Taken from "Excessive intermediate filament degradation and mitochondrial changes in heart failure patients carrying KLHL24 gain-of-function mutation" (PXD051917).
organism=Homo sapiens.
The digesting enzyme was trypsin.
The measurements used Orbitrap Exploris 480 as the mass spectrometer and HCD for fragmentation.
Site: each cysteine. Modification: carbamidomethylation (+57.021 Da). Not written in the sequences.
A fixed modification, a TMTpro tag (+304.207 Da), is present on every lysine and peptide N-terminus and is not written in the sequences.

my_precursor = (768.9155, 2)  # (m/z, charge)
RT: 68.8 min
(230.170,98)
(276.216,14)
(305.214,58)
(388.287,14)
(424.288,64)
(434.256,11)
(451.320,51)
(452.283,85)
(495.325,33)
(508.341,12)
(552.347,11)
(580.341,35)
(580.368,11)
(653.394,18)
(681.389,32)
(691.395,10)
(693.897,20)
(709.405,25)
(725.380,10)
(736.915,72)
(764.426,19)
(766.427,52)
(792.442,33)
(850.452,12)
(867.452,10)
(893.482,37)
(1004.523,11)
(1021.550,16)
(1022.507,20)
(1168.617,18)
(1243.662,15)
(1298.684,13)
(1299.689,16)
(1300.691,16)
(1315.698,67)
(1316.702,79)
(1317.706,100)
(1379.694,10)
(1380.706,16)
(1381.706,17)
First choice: FQTM(+15.99)EEK [99%]
Precursor error: +0.9 ppm
Explained intensity: 44%
From protein: Large ribosomal subunit protein uL3 (RPL3, P39023)
Location: 379-385
Precursor neutral mass: 1535.816 Da
Residues whose order the peaks leave open: none
Assigned peaks: y1 451.320, y2 580.368, y3 709.405, b1 452.283, b2 580.341, b3 681.389, y3-H2O 691.395, y4-CH4SO 792.442, y6-CH4SO 1021.550, b4-CH4SO 764.426, b6-CH4SO 1022.507, a1 424.288, a2 552.347, a3 653.394, prec-CH4SO++ 736.915, whole tag 305.214